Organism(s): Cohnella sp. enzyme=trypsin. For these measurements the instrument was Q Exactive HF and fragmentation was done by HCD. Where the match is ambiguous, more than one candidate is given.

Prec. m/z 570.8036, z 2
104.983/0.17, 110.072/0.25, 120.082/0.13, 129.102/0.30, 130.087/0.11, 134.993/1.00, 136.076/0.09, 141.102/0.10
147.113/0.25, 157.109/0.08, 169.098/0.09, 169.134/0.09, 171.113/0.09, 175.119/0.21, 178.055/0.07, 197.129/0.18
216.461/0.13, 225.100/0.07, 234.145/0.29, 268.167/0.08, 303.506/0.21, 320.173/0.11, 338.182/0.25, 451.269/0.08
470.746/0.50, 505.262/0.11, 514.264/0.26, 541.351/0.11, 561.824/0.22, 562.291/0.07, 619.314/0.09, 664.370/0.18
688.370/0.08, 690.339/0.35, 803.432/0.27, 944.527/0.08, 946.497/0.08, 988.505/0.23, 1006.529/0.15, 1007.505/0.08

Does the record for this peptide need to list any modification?
No, none to report.

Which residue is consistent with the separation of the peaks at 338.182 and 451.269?
The distance between the peaks is 113.087, which fits the residue mass of leucine or isoleucine (L/I), 113.084.

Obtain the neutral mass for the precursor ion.
Using (m/z − 1.00728) × 2, the mass is 1139.593 Da.

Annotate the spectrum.
mz,ion
110.072,imm. H
129.102,y1-H2O
130.087,y1-NH3
147.113,y1
225.100,SH internal
234.145,y2
320.173,b3-H2O
338.182,b3
451.269,b4
470.746,y9(2+)
505.262,y5
514.264,y10(2+)
562.291,parent-NH3(2+)
619.314,y6
690.339,y7
803.432,y8

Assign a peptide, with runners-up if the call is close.
LSHLANVGDSK
Match confidence: 99%

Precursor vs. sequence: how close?
m/z (calc) = 570.8040; error = -0.7 ppm.